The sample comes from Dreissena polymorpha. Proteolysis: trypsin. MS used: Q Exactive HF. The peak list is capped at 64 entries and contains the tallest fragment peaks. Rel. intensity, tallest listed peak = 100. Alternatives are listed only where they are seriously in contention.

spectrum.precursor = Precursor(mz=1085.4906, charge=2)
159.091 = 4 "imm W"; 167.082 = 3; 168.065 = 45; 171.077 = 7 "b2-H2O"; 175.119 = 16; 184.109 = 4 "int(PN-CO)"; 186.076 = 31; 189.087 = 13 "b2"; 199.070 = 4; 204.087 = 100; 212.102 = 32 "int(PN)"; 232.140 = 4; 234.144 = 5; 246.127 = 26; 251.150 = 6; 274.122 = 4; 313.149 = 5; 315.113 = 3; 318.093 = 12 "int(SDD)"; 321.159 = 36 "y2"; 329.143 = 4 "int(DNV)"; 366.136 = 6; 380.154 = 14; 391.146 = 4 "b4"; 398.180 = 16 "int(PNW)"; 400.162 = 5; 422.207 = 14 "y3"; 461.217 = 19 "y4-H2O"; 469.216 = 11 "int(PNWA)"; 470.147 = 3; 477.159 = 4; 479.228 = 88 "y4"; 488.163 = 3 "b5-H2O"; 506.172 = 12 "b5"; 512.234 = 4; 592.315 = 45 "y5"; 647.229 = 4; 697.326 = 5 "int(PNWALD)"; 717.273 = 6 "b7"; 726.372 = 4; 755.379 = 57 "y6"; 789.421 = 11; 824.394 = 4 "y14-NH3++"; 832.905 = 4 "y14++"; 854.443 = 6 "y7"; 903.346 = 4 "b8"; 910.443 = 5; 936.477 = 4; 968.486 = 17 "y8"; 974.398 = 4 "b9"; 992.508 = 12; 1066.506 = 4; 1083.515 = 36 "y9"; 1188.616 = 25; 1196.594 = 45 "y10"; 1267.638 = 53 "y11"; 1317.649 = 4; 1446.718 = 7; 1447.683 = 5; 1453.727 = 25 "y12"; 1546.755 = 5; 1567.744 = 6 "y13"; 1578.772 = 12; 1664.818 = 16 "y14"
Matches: {"TSSDDPNWALDNVYIGTC(+71.04)K": "likely"}
Observed mass: 2168.967 Da